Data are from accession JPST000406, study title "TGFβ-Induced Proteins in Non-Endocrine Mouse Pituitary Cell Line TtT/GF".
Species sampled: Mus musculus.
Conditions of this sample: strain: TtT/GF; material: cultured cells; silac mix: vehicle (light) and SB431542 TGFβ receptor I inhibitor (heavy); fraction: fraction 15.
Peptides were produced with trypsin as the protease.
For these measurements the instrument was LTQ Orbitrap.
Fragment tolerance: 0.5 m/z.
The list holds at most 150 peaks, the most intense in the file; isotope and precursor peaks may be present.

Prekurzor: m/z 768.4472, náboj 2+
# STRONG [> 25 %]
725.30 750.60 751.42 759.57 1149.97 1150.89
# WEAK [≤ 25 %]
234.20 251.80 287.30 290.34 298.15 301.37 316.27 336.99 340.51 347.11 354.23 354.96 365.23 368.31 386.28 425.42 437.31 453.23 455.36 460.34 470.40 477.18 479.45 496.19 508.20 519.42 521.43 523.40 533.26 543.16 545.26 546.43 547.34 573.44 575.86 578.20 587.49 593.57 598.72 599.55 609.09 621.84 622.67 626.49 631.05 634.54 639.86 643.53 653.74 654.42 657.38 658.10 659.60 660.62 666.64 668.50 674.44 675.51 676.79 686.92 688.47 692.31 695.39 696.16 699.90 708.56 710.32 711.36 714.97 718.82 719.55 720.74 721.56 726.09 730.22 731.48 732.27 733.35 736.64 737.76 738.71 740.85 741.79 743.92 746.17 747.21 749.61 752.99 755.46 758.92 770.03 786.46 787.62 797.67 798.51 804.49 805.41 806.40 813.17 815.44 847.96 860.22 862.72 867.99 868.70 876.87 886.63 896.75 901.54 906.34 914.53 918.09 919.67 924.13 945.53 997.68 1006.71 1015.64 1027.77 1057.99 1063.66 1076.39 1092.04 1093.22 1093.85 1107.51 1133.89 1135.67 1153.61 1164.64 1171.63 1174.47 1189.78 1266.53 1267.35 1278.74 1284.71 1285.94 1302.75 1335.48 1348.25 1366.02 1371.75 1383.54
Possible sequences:
#1 VSAQGPQFVTGVIVK[+6.0201] (99%)
PTMs: a heavy SILAC label on K15; Molecular formula: C64[13C]6H116N18O20; Theoretical neutral mass: 1534.8815 Da; Mass error: -1.0 ppm; Matched intensity: 31%; Cleavages seen: 10 of 14; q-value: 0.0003; From protein: La-related protein 7 (Larp7, Q05CL8); Protein positions: 432-446; Residues the ladder does not order: V1-S2, P6-Q7, G11-V12, V14-K15
Peak annotations: 365.23: y3; 521.43: y5; 622.67: y6; 721.56: y7; 868.70: y8; 1093.85: y10; 1150.89: y11; 1278.74: y12; 639.86: y12++; 675.51: y13++; 386.28: b4; 668.50: b7; 815.44: b8; 914.53: b9; 1015.64: b10; 1171.63: b12; 1284.71: b13; 631.05: y12-H2O++; 368.31: b4-H2O; 523.40: b6-NH3; 1153.61: b12-H2O; 759.57: p-H2O++